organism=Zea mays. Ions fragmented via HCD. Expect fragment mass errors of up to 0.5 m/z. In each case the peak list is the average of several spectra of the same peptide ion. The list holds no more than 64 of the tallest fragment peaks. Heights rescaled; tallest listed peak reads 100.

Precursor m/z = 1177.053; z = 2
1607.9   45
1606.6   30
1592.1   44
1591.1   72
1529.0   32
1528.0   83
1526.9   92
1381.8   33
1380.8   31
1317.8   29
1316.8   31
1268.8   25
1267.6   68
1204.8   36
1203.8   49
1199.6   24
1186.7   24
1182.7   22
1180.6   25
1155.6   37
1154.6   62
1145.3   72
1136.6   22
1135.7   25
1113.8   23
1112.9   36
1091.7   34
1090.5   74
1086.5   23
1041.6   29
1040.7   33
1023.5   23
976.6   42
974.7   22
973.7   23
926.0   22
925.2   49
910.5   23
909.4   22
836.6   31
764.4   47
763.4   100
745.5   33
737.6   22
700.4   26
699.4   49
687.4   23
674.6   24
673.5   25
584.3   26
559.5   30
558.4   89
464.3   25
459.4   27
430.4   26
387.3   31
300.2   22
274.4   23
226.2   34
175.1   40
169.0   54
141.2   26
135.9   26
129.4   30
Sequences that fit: {"PAMSGGM(+15.99)DPLLLNGM(+15.99)YDQGVVR": "fairly high, 95%", "PAM(+15.99)SGGMDPLLLNGM(+15.99)YDQGVVR": "very low, 5%"}
Too few site-determining ions to place the modification firmly.
PTMs: oxidation on M7 and oxidation on M15
Elemental formula: C99H161N27O33S3
Monoisotopic mass: 2352.0912 Da
Backbone bonds with an ion: 14 of 21
Ions assigned (first sequence): y1 = 175.1, y2 = 274.4, y4 = 430.4, y5 = 558.4, y6 = 673.5, y7 = 836.6, y9 = 1040.7, y10 = 1154.6, y11 = 1267.6, y12 = 1380.8, y14 = 1591.1, b2 = 169.0, b3 = 300.2, b4 = 387.3, b8 = 763.4, b10 = 973.7, b11 = 1086.5, b12 = 1199.6, y9-17 = 1023.5, a2 = 141.2, y5+i = 559.5, b8+i = 764.4, y10+i = 1155.6, y11+i = 1268.8, y12+i = 1381.8, y14+i = 1592.1